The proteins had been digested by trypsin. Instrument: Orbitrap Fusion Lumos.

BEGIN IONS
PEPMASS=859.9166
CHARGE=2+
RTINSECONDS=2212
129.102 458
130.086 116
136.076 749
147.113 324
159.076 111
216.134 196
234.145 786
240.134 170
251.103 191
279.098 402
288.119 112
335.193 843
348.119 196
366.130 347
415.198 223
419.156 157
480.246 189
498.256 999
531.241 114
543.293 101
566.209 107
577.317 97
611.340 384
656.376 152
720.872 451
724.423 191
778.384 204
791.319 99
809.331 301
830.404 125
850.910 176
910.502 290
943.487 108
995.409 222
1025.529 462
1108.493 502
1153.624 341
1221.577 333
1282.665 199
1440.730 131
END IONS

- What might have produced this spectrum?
    YDSAEKDWLIYTSK | confident

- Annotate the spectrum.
  129.102	y1-H2O
130.086	y1-NH3
136.076	immonium Y
147.113	y1
159.076	internal-SA
216.134	y2-H2O
234.145	y2
251.103	a2
279.098	b2
288.119	internal-SAE
335.193	y3
348.119	b3-H2O
366.130	b3
415.198	internal-DWL
419.156	b4-H2O
480.246	y4-H2O
498.256	y4
543.293	internal-KDWL
566.209	b5
577.317	y9++
611.340	y5
720.872	y12++
724.423	y6
778.384	y13++
791.319	b7-H2O
809.331	b7
850.910	precursor-H2O++
910.502	y7
995.409	b8
1025.529	y8
1108.493	b9
1153.624	y9
1221.577	b10
1282.665	y10
1440.730	y12

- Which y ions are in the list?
  y1, y2, y3, y4, y5, y6, y7, y8, y9, y10, y12 and y13.

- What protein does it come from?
  Peptidase (CUB97_01185, A0A2M8M722), residues 299 to 312; it is shared, with other genes numbering 12.

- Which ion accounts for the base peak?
  Identity of m/z 498.256: y4 - the last 4 residues (YTSK), charge 1+.

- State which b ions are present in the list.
  b2, b3, b5, b7, b8, b9 and b10.